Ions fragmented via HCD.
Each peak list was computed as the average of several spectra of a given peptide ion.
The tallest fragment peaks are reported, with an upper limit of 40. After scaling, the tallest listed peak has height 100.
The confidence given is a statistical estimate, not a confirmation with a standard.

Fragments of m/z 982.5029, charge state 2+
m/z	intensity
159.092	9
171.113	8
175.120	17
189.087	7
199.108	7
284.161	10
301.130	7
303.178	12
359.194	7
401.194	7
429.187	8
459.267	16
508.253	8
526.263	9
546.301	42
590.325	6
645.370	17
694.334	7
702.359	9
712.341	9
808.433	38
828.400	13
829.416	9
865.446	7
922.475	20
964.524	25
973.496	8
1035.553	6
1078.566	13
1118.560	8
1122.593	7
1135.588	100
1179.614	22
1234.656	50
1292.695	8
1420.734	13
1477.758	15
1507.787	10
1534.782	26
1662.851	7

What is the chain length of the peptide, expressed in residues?
Length: 20 residues.

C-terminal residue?
Arginine [R].

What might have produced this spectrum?
  STLGAGGWVGNGVYVSGVQR (very strong, 99%)

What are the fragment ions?
1135.588 is y11 | 1234.656 is y12 | 546.301 is y5 | 808.433 is y7 | 1534.782 is y15 | 964.524 is y9 | 645.370 is y6 | 175.120 is y1 | 459.267 is y4 | 1477.758 is y14 | 1078.566 is y10 | 1420.734 is y13 | 303.178 is y2 | 284.161 is b3-H2O | 829.416 is b9 | 712.341 is b8-H2O | 702.359 is y13-NH3²⁺ | 159.092 is W immonium | 526.263 is b7-H2O | 171.113 is internal-LG | 1118.560 is y11-NH3 | 973.496 is prec-H2O²⁺ | 359.194 is b4 | 189.087 is b2 | 301.130 is internal-GGW | 1662.851 is y17

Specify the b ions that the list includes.
b2, b4 and b9.

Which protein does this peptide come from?
Flagellar hook-associated protein 1 (flgK, P33235), residues 46 to 65.

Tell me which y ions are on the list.
y1, y2, y4, y5, y6, y7, y9, y10, y11, y12, y13, y14, y15 and y17.